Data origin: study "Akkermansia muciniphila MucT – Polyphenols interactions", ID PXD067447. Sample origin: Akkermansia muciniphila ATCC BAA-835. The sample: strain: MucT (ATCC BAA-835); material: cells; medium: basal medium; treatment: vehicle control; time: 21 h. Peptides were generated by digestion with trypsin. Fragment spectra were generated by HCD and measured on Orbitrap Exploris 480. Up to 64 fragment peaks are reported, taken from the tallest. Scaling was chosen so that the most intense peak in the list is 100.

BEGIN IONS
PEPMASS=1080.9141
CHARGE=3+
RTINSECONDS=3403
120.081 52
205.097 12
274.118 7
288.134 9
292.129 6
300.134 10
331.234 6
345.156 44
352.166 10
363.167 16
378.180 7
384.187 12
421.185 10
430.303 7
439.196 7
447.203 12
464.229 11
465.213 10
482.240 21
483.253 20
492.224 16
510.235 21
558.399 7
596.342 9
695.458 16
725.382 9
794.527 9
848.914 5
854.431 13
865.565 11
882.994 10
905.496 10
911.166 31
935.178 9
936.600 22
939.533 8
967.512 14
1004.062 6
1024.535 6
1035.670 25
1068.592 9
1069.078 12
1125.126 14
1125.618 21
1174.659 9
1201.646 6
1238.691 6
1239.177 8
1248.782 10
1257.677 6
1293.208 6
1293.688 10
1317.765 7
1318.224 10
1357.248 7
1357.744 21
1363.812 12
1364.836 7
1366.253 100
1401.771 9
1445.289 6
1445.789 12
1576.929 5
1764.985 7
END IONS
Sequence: FGFSAPGTQVLEELGMNVDNVVAAVHKVLAK, probability 99%
Calculated monoisotopic mass: 3239.7013 Da; Bonds covered: 22 of 30; Order not shown by the fragments: F1-G2, P6-T8, G15-M16, N17-V18, N20-V21, L29-K31
Fragment assignments: y26++ 1366.253, imm F 120.081, y10 1035.670, y9 936.600, y26-NH3++ 1357.744, b5 510.235, y21++ iso1 1125.618, a5 482.240, b5-H2O 492.224, y6 695.458, int(GFSA) 363.167, y21++ 1125.126, y13 1363.812, b2 205.097, y28++ iso1 1445.789, int(PGTQ) 384.187, y8 865.565, b4-H2O 421.185, y17++ 882.994, y12 1248.782, b3 352.166, int(PGTQVL) 596.342, y22++ 1174.659, y20++ 1068.592, y27++ 1401.771, y7 794.527, y18++ 939.533, int(GFS-H2O) 274.118, b4 439.196, y26-H2O++ 1357.248, y5 558.399, y4 430.303, y17 1764.985, int(GFS) 292.129, y3 331.234, y23++ 1238.691, y28++ 1445.289, y19++ 1004.062, y15 1576.929